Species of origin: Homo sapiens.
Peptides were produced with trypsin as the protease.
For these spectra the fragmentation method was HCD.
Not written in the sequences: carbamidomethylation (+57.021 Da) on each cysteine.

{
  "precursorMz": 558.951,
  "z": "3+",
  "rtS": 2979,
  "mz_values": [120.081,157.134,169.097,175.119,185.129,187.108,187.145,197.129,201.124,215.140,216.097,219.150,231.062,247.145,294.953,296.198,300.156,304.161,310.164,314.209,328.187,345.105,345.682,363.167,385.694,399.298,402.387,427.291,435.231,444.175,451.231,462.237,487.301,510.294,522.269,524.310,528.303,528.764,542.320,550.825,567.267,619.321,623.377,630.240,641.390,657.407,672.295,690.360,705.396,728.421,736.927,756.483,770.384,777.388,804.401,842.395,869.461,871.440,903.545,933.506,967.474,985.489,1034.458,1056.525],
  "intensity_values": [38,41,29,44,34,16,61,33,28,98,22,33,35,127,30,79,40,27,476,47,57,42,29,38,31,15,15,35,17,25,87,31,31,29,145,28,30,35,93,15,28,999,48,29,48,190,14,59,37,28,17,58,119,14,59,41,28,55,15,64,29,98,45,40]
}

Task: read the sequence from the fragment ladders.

Precursor at m/z 558.951 and 3+, hence neutral mass 1673.831 Da.

y series from the C-terminal end, starting value H2O + H+ (19.018):
y1 175.119: +156.101 = R
y2 304.161: +129.042 = E
y3 451.231: +147.070 = F
y4 522.269: +71.038 = A
y5 619.321: +97.052 = P
y6 690.360: +71.039 = A
y7 804.401: +114.041 = N
y9 1034.458: +230.057 = maybe D + D
From the last y ion to the whole peptide (MH+): 640.38 = an unresolved gap

Here is the b series, read from the N-terminus and starting from a proton (1.007):
b2 215.140: +214.133 = possibly L/I + T (order not shown)
b3 314.209: +99.069 = V
b4 427.291: +113.082 = L/I
b5 542.320: +115.029 = D
b6 641.390: +99.070 = V
b8 871.440: +230.050 = maybe D + D
b9 985.489: +114.049 = N
b10 1056.525: +71.036 = A

These singly charged ions give only part of the sequence: [214.133]VLDV[230.050]NAPAFER. Leu and Ile weigh the same, so both are written L.

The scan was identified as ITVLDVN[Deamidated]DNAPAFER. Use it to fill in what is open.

IT weighs 214.132, for the gap of 214.133.
N[Deamidated]D weighs 230.054, for the gap of 230.050.
Whole peptide: calculated 1673.826 Da, measured 1673.831.

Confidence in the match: almost certain
Fragment ions: 175.119 is y1; 304.161 is y2; 451.231 is y3; 522.269 is y4; 619.321 is y5; 310.164 is y5++; 690.360 is y6; 345.682 is y6++; 804.401 is y7; 1034.458 is y9; 567.267 is y10++; 215.140 is b2; 314.209 is b3; 427.291 is b4; 542.320 is b5; 641.390 is b6; 871.440 is b8; 985.489 is b9; 1056.525 is b10; 197.129 is b2-H2O; 296.198 is b3-H2O; 524.310 is b5-H2O; 623.377 is b6-H2O; 967.474 is b9-H2O; 187.145 is a2; 399.298 is a4; 169.097 is internal-AP; 201.124 is internal-TV; 231.062 is internal-N[Deamidated]D; 328.187 is internal-VLD; 345.105 is internal-N[Deamidated]DN; 444.175 is internal-VN[Deamidated]DN; 120.081 is immonium F